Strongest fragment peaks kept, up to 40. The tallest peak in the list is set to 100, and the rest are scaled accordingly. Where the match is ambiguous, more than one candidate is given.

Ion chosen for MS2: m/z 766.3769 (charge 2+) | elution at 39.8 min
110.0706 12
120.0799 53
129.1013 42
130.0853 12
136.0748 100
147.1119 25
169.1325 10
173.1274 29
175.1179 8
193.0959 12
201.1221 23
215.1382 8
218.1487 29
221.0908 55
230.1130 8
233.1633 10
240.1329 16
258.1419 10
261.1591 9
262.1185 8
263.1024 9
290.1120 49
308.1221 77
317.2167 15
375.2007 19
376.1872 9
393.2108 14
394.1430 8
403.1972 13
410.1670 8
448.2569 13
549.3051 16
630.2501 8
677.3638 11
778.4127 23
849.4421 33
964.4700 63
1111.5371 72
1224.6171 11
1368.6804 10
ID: YGSLFDATQTMVAK
How sure: 99%
PTMs: none; Calculated mass: 1530.7388 Da; Intensity explained: 86%; Bond coverage: 13 of 13; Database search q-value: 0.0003; Neutral mass: 1530.739 Da; Residues the ladder does not order: none
Fragment annotation: 120.0799 = Imm-F; 129.1013 = y1-H2O; 130.0853 = y1-NH3; 136.0748 = Imm-Y; 147.1119 = y1; 193.0959 = a2; 201.1221 = y2-NH3; 218.1487 = y2; 221.0908 = b2; 230.1130 = internal TQ; 233.1633 = internal LF-CO; 240.1329 = internal GSL-H2O; 258.1419 = internal GSL; 261.1591 = internal LF; 263.1024 = internal FD; 290.1120 = b3-H2O; 308.1221 = b3; 317.2167 = y3; 376.1872 = internal LFD; 403.1972 = b4-H2O; 448.2569 = y4; 549.3051 = y5; 677.3638 = y6; 778.4127 = y7; 849.4421 = y8; 964.4700 = y9; 1111.5371 = y10; 1224.6171 = y11; 1368.6804 = y13

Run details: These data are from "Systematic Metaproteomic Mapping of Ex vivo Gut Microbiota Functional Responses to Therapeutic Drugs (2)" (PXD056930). Sample conditions: organism: human gut metagenome; material: feces (ex vivo cultured gut microbiota). Proteins were subjected to digestion with trypsin. Instrument used: Orbitrap Exploris 480. Fragmentation used: HCD.